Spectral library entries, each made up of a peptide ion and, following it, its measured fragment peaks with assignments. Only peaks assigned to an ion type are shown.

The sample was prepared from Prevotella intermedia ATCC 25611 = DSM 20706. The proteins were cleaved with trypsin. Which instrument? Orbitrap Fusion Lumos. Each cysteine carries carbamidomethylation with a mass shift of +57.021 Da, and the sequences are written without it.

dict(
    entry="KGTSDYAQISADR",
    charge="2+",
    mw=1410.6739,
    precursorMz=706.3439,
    data=[(101.11, 16, "a1"), (136.08, 82, "imm Y"), (158.09, 9, "y1-NH3"), (175.12, 63, "y1"), (186.12, 38, "b2"), (448.21, 43, "y4"), (471.22, 12, "b5-H2O"), (489.23, 27, "b5"), (561.30, 26, "y5"), (689.35, 41, "y6"), (697.34, 59, "precursor-H2O++"), (697.84, 68, "precursor-H2O++ M+1"), (760.39, 52, "y7"), (834.36, 11, "b8-NH3"), (923.46, 86, "y8"), (1038.48, 49, "y9"), (1125.52, 46, "y10"), (1226.56, 45, "y11"), (1237.56, 14, "b12"), (1238.56, 16, "b12 M+1"), (1283.58, 100, "y12")]
)
Confidence: confident, 99%